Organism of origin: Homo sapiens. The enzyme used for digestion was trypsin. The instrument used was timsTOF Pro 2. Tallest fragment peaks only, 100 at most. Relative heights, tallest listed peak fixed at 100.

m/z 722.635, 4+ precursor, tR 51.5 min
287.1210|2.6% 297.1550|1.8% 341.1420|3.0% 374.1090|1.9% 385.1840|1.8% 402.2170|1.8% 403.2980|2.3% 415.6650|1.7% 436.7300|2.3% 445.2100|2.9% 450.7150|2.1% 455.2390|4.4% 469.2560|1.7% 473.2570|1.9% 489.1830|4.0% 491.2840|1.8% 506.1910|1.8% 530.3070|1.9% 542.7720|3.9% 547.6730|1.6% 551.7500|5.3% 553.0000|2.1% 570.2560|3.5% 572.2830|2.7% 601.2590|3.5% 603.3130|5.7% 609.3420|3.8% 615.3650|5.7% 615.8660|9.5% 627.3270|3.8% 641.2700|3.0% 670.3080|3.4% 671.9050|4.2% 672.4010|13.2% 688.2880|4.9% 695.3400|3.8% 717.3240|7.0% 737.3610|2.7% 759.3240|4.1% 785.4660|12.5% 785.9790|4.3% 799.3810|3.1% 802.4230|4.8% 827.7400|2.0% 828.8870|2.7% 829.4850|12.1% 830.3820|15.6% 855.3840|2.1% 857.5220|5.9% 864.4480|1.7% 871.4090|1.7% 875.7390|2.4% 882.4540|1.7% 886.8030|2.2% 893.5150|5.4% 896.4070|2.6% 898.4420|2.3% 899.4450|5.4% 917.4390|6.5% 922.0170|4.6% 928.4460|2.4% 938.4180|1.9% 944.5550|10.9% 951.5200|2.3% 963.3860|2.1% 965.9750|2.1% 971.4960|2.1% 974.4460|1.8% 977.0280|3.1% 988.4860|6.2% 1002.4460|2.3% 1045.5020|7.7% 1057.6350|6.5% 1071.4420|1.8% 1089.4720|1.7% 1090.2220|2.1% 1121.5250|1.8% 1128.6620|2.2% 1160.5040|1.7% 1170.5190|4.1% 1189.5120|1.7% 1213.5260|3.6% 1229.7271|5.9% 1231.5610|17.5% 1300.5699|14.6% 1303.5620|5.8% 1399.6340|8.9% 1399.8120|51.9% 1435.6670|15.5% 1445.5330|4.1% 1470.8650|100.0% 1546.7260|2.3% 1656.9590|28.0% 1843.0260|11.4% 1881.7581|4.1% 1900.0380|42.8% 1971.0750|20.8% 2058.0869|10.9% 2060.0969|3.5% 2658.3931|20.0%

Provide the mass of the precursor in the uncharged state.
The value is 2886.511 Da, the product of (m/z − 1.00728) and 4.

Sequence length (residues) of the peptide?
It contains 29 residues.

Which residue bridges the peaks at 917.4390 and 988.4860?
Gap of 71.0470 observed, consistent with residue mass 71.0371 for alanine (A).

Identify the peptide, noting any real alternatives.
TKPQDM(ox)ISAGGESVAGITAISGKPGDKKK [very strong, 99%]

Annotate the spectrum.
{"403.30": "y3", "672.40": "y6", "857.52": "y8", "944.56": "y9", "1057.64": "y10", "1128.66": "y11", "1229.73": "y12", "615.37": "y12^2", "671.91": "y13^2", "1399.81": "y14", "1470.87": "y15", "785.47": "y16^2", "1656.96": "y17", "553.00": "y17^3", "893.52": "y18^2", "1843.03": "y19", "922.02": "y19^2", "1900.04": "y20", "1971.08": "y21", "2058.09": "y22", "2658.39": "y27", "886.80": "y27^3", "717.32": "b6", "917.44": "b8", "988.49": "b9", "1045.50": "b10", "1231.56": "b12", "977.03": "y21-18^2", "899.45": "b8-18", "450.72": "b8-17^2", "1300.57": "b13-18", "1399.63": "b14-18", "871.41": "b18-18^2"}